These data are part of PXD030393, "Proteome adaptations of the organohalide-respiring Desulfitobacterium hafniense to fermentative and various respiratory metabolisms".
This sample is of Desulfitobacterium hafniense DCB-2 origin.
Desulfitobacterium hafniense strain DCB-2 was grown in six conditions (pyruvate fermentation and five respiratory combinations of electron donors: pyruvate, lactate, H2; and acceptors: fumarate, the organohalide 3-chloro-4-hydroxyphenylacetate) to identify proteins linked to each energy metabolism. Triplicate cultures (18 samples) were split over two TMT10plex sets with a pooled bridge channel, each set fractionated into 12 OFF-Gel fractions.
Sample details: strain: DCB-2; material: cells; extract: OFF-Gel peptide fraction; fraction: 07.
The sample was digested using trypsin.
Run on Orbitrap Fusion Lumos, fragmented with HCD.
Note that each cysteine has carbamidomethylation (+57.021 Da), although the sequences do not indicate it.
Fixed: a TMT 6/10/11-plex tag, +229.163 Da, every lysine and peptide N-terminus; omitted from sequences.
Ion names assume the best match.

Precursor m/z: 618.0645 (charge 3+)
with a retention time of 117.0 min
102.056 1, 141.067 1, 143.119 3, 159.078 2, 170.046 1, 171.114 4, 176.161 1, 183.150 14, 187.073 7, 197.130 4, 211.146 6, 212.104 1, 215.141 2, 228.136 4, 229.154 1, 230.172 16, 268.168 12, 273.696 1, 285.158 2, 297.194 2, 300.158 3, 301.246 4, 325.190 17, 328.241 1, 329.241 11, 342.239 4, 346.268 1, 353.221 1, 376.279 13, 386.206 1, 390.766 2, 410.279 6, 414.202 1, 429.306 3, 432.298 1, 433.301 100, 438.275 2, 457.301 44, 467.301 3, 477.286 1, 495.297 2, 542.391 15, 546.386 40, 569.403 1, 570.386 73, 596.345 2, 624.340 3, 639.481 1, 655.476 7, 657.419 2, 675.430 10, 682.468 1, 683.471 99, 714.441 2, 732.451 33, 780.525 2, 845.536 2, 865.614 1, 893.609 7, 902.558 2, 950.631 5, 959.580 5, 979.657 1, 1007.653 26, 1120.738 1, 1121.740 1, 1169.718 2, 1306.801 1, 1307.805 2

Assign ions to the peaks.
m/z 376.279: y1
m/z 433.301: y2
m/z 546.386: y3
m/z 273.696: y3++
m/z 675.430: y4
m/z 732.451: y5
m/z 845.536: y6
m/z 902.558: y7
m/z 959.580: y8
m/z 1169.718: y10
m/z 329.241: b1
m/z 457.301: b2
m/z 570.386: b3
m/z 683.471: b4
m/z 780.525: b5
m/z 893.609: b6
m/z 950.631: b7
m/z 1007.653: b8
m/z 1120.738: b9
m/z 1306.801: b11
m/z 657.419: y4-H2O
m/z 714.441: y5-H2O
m/z 301.246: a1
m/z 429.306: a2
m/z 542.391: a3
m/z 655.476: a4
m/z 865.614: a6
m/z 979.657: a8
m/z 143.119: int(LG-CO)
m/z 159.078: int(GE-CO)
m/z 171.114: int(LG)
m/z 183.150: int(IP-CO)
m/z 187.073: int(GE)
m/z 211.146: int(IP)
m/z 228.136: int(LGG)
m/z 268.168: int(PLG)
m/z 285.158: int(GGLG)
m/z 300.158: int(LGE)
m/z 325.190: int(PLGG)
m/z 438.275: int(PLGGL)
m/z 495.297: int(PLGGLG)
m/z 102.056: immonium E
m/z 230.172: intact tag
m/z 1121.740: b9 isotope
m/z 1307.805: b11 isotope

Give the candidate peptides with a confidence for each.
VQIIPLGGLGEIGK
Confidence: near certain, 99%